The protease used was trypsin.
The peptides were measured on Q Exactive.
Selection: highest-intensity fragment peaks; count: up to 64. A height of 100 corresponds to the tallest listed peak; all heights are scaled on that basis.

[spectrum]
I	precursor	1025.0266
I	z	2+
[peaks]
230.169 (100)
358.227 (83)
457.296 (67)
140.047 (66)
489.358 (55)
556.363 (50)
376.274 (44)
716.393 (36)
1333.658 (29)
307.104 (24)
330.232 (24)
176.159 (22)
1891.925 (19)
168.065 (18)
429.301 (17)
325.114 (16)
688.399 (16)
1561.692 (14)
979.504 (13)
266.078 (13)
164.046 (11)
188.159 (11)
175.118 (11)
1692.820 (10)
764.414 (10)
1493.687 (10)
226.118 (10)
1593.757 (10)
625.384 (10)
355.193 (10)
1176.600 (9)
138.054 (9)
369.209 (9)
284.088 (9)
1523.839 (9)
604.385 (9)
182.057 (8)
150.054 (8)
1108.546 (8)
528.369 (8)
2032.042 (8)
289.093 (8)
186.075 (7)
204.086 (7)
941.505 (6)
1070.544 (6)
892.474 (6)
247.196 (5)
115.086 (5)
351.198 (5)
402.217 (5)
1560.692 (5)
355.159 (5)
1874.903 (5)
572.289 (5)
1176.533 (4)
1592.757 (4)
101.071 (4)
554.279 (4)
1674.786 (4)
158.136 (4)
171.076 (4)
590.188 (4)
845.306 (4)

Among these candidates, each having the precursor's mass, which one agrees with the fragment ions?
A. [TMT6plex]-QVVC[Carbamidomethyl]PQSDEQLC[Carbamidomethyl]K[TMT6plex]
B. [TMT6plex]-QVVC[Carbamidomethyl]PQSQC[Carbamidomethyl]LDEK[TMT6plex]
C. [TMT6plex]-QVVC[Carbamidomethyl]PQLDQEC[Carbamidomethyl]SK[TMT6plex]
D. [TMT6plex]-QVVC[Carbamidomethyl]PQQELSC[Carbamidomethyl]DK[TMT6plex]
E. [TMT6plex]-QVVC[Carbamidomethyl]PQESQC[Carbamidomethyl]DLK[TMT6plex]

Candidate E. Matched b and y fragment ions: 10 for A, 10 for B, 10 for C, 10 for D and 17 for E.

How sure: 0.99
Fragment assignments: 101.071 Imm-Q, 226.118 internal-PQ, 230.169 tag ion, 289.093 internal-QC[Carbamidomethyl], 330.232 a1, 355.159 internal-PQE, 358.227 b1, 376.274 y1, 429.301 a2, 457.296 b2, 489.358 y2, 528.369 a3, 556.363 b3, 604.385 y3, 688.399 a4, 716.393 b4, 764.414 y4, 892.474 y5, 941.505 b6, 979.504 y6, 1070.544 b7, 1108.546 y7, 1333.658 y9, 1493.687 y10, 1560.692 b11, 1592.757 y11, 1674.786 y12-NH3